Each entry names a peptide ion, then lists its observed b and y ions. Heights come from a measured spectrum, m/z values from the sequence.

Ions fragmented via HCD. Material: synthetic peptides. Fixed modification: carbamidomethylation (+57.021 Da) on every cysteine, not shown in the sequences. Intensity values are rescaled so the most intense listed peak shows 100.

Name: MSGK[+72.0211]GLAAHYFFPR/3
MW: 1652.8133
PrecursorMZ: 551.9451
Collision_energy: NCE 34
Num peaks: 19
175.119 32 y_1
219.080 20 b_2
272.172 37 y_2
419.240 28 y_3
433.719 39 y_6++
469.238 12 y_7++
504.756 20 y_8++
561.298 8 y_9++
566.309 57 y_4
589.809 48 y_10++
689.867 25 y_11++
718.378 28 y_12++
729.372 100 y_5
761.894 45 y_13++
866.431 81 y_6
937.468 70 y_7
1008.505 80 y_8
1121.589 16 y_9
1178.611 69 y_10

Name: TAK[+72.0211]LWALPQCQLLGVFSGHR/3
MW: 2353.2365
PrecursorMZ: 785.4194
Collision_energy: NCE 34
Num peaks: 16
173.092 11 b_2
175.119 41 y_1
373.208 88 b_3
380.198 6 y_7++
456.231 17 y_4
486.292 16 b_4
541.306 12 b_9++
603.300 37 y_5
702.368 14 y_6
743.409 15 b_6
759.390 100 y_7
856.493 13 b_7
872.474 78 y_8
985.558 34 y_9
1081.604 9 b_9
1113.616 26 y_10

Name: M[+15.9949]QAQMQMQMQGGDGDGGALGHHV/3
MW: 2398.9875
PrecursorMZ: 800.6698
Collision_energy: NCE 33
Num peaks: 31
255.145 41 y_2
276.101 43 b_2
347.138 38 b_3
374.198 9 y_8++
392.204 20 y_3
449.226 36 y_4
460.223 3 y_10++
475.197 42 b_4
517.736 2 y_11++
546.247 5 y_12++
562.310 25 y_5
574.758 11 y_13++
606.237 35 b_5
633.347 11 y_6
638.787 4 y_14++
690.368 12 y_7
704.307 4 y_15++
734.296 53 b_6
747.390 59 y_8
862.417 14 y_9
865.336 22 b_7
919.438 50 y_10
993.395 18 b_8
1034.465 15 y_11
1091.486 28 y_12
1124.436 7 b_9
1148.508 100 y_13
1276.567 11 y_14
1407.607 22 y_15
1535.666 3 y_16
1666.706 3 y_17

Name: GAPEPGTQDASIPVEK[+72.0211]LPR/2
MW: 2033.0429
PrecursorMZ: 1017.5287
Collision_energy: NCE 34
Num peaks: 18
175.119 16 y_1
226.119 8 b_3
272.172 13 y_2
355.161 4 b_4
385.256 5 y_3
509.235 2 b_6
585.372 11 y_4
714.414 4 y_5
840.452 16 y_15++
910.536 100 y_7
1023.620 13 y_8
1110.652 27 y_9
1181.689 26 y_10
1296.716 17 y_11
1424.774 7 y_12
1525.822 3 y_13
1582.844 6 y_14
1679.896 15 y_15

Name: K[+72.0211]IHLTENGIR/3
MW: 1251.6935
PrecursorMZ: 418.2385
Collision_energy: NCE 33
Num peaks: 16
175.119 64 y_1
226.137 5 b_3++
282.679 1 b_4++
288.203 12 y_2
314.207 7 b_2
333.203 9 b_5++
345.224 49 y_3
397.724 1 b_6++
451.266 100 b_3
459.267 65 y_4
564.350 13 b_4
588.310 30 y_5
665.398 9 b_5
689.358 23 y_6
794.441 5 b_6
802.442 15 y_7

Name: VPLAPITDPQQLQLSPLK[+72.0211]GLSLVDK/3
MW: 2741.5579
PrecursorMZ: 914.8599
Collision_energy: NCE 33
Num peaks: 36
147.113 8 y_1
197.128 16 b_2
262.140 22 y_2
281.166 1 y_5++
310.213 11 b_3
361.208 14 y_3
381.250 35 b_4
466.277 2 y_8++
474.292 10 y_4
478.302 3 b_5
522.819 2 y_9++
561.324 23 y_5
571.345 31 y_10++
591.386 18 b_6
614.861 7 y_11++
674.408 11 y_6
692.434 12 b_7
731.430 46 y_7
807.461 100 b_8
904.514 4 b_9
931.546 27 y_8
1032.572 36 b_10
1044.630 8 y_9
1091.628 1 b_20++
1141.683 89 y_10
1160.631 30 b_11
1181.665 2 y_21++
1228.715 63 y_11
1273.715 12 b_12
1273.726 12 y_23++
1341.799 28 y_12
1401.774 4 b_13
1469.857 12 y_13
1514.858 2 b_14
1582.941 5 y_14
1601.890 1 b_15

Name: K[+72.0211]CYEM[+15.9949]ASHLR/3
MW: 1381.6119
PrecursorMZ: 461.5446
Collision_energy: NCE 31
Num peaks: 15
175.119 100 y_1
213.135 16 y_3++
256.651 3 y_4++
292.169 4 y_5++
361.154 4 b_2
365.687 6 y_6++
425.262 43 y_3
430.208 18 y_7++
511.740 49 y_8++
512.294 60 y_4
524.217 1 b_3
583.331 47 y_5
730.366 17 y_6
859.409 12 y_7
1022.472 1 y_8

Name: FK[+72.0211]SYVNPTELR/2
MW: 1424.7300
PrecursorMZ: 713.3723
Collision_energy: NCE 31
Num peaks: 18
175.119 33 y_1
288.203 13 y_2
348.192 37 b_2
417.246 3 y_3
435.224 22 b_3
496.264 1 y_8++
518.293 4 y_4
569.774 1 b_9++
615.346 28 y_5
697.356 3 b_5
729.389 28 y_6
811.398 5 b_6
828.457 29 y_7
908.451 1 b_7
991.521 20 y_8
1078.553 100 y_9
1251.626 1 b_10
1278.669 3 y_10